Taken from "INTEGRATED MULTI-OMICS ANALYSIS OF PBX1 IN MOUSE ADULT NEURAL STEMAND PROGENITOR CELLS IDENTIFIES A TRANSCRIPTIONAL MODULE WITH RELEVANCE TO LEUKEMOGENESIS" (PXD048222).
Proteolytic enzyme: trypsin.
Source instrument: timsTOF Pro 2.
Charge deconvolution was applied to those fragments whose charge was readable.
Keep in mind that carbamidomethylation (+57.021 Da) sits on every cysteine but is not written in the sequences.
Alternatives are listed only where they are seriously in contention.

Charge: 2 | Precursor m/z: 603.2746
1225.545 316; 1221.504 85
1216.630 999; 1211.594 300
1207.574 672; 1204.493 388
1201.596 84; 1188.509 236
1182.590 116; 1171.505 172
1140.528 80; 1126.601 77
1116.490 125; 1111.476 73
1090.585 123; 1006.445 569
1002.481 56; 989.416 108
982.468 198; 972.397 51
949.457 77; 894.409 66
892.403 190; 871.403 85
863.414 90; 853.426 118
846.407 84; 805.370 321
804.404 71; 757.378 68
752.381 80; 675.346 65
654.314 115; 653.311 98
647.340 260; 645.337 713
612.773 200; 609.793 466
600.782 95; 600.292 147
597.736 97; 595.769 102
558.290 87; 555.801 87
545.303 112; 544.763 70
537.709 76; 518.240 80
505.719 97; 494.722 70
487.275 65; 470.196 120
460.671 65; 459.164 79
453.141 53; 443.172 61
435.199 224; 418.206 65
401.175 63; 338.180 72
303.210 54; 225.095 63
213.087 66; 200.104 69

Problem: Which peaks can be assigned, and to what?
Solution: b(2) 200.104, b(4) 401.175, y(3) 435.199, internal-NSCP 459.164, y(8)-H2O++ 494.722, y(5) 645.337, y(6) 805.370, y(7) 892.403, y(8)-NH3 989.416, y(8) 1006.445, y(9)-H2O 1116.490

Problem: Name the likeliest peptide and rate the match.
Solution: AQNSCPICQK
Reliability: 0.99

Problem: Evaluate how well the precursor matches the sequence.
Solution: The mass error is +1.5 ppm, as the calculated m/z is 603.2737.

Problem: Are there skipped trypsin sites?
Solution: Zero missed sites.

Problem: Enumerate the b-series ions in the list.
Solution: b2 and b4.